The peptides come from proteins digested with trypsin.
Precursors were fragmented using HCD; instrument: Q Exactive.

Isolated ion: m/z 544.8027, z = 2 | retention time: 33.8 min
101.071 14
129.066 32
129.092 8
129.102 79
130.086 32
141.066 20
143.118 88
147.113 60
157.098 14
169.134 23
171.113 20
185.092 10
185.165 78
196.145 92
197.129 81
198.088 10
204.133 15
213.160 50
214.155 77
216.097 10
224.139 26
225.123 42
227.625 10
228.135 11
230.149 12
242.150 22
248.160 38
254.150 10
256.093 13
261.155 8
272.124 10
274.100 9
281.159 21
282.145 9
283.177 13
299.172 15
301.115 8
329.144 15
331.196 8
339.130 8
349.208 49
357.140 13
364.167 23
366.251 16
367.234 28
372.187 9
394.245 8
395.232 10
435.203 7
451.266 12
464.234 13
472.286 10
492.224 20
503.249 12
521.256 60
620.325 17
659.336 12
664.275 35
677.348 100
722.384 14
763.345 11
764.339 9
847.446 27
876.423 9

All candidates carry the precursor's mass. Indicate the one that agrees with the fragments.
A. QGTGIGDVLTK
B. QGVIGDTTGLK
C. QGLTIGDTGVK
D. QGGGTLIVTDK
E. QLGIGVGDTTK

E. Matched ions (b and y): 2 for A, 1 for B, 2 for C, 1 for D and 10 for E.

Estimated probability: 99%
Assignments: 101.071 a1; 129.102 y1-H2O; 130.086 y1-NH3; 143.118 internal LG-CO; 147.113 y1; 157.098 internal GV; 171.113 internal LG; 214.155 a2; 224.139 b2-H2O; 225.123 b2-NH3; 228.135 internal GIG; 230.149 y2-H2O; 242.150 b2; 248.160 y2; 272.124 internal VGD; 281.159 b3-H2O; 282.145 b3-NH3; 299.172 b3; 329.144 internal GVGD; 331.196 y3-H2O; 349.208 y3; 394.245 b4-H2O; 395.232 b4-NH3; 451.266 b5-H2O; 464.234 y4; 503.249 y5-H2O; 521.256 y5; 620.325 y6; 659.336 y7-H2O; 677.348 y7; 722.384 b8-H2O; 847.446 y9